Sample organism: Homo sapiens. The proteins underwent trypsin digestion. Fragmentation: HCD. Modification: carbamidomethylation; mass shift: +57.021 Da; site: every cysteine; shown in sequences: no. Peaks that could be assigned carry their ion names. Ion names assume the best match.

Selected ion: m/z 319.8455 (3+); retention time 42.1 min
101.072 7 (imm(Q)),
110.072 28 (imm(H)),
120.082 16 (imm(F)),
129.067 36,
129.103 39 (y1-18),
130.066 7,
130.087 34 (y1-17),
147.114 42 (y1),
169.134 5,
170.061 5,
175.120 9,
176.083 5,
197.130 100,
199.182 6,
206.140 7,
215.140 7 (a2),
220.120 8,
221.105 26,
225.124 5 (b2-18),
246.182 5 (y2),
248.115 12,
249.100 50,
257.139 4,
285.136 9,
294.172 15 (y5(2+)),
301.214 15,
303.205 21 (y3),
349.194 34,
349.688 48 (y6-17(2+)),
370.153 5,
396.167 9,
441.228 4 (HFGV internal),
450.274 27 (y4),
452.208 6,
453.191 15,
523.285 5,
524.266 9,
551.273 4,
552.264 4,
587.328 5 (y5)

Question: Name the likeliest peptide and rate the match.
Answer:
1. EIQHFGVK, 0.99

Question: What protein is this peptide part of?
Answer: 17-beta-hydroxysteroid dehydrogenase type 6 (HSD17B6, O14756), residues 193 to 200.

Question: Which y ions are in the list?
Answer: y1, y2, y3, y4 and y5.

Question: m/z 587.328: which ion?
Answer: The ion y5 gives the peak at m/z 587.328; it corresponds to the last 5 residues (HFGVK), charge 1+.

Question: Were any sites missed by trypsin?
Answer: None were missed.